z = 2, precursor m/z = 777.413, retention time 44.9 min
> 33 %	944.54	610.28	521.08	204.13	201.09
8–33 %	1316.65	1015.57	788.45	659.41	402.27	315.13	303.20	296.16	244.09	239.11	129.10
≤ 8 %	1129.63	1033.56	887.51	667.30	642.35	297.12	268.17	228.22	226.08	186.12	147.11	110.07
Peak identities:
| m/z | ion |
|---|---|
| 147.11 | y1 |
| 204.13 | y2 |
| 303.20 | y3 |
| 402.27 | y4 |
| 659.41 | y7 |
| 788.45 | y8 |
| 944.54 | y10 |
| 1015.57 | y11 |
| 1129.63 | y12 |
| 296.16 | b3 |
| 610.28 | b6 |
| 667.30 | b7 |
| 129.10 | y1-H2O |
| 186.12 | y2-H2O |
| 268.17 | a3 |
| 201.09 | int AE |
| 226.08 | int EN-H2O |
| 244.09 | int EN |
| 297.12 | int AEN-H2O |
| 315.13 | int AEN |
Match: (-17.03)-QIAENAGVEGSIVVGK
Match confidence: 0.99
PTMs: cyclisation to pyroglutamate on the N-terminus; Molecular formula: C67H112N18O24; Matched intensity: 72%; Bonds covered: 11 of 15; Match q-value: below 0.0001; Source protein: Chaperonin GroEL (groEL, B8H163); Residues: 453-468; Organism: Caulobacter vibrioides; Neutral mass: 1552.811 Da; Order not shown by the fragments: Q1-A3, G10-I12

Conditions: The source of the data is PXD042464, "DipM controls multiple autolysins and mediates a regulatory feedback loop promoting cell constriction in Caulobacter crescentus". Sample: Caulobacter vibrioides. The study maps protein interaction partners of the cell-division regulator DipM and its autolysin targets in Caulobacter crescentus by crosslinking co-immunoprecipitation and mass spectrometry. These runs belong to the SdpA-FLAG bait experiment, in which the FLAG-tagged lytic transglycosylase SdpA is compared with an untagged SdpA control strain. The sample: strain: NA1000 derivative; material: cells; extract: anti-FLAG co-immunoprecipitation after formaldehyde crosslinking. Digestion enzyme: trypsin. The instrument was Q Exactive Plus, and the fragmentation method was HCD.